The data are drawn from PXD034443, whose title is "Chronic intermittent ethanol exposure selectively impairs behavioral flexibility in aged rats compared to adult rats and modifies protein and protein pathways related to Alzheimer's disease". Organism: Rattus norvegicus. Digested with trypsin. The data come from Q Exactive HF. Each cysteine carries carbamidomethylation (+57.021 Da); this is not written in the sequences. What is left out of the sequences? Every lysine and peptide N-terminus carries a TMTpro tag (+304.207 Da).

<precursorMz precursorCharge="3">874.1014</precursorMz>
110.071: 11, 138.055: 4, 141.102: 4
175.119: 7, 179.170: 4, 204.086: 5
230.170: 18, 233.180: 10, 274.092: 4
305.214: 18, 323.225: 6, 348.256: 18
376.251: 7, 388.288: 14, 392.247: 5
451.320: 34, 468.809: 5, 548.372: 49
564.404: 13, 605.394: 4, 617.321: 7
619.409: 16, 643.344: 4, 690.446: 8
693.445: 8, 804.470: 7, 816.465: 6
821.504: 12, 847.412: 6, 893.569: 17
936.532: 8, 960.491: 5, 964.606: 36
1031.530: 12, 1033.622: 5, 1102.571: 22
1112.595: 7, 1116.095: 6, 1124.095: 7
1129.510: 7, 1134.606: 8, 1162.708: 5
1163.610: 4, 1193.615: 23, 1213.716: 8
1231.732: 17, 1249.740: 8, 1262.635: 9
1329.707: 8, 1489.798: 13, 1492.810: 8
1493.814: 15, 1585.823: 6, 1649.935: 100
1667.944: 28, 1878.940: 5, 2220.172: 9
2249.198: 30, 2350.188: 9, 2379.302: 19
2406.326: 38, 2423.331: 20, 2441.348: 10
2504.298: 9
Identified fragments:
451.320: y1 +K
564.404: y2 +L
693.445: y3 +E
821.504: y4 +Q
936.532: y5 +D
1193.615: y7 +PC
392.247: b1 +S
1262.635: y8-H3PO4
893.569: b3-H3PO4
964.606: b4-H3PO4
1162.708: b6-H3PO4
1329.707: b7-H3PO4
305.214: tag ion
Best hit: SKS[+79.9663]APTS[+79.9663]PCDQELK (strong) / SKSAPT[+79.9663]S[+79.9663]PCDQELK (very weak)
The fragments leave the site open.
Modifications: phosphorylation on S3 and phosphorylation on S7
Precursor error: -0.6 ppm
Share of listed intensity explained: 23%
Bond coverage: 7 of 13
Protein match: Protein kinase C epsilon type (Prkce, P09216)
Residues whose order the peaks leave open: K2-S7, P8-C9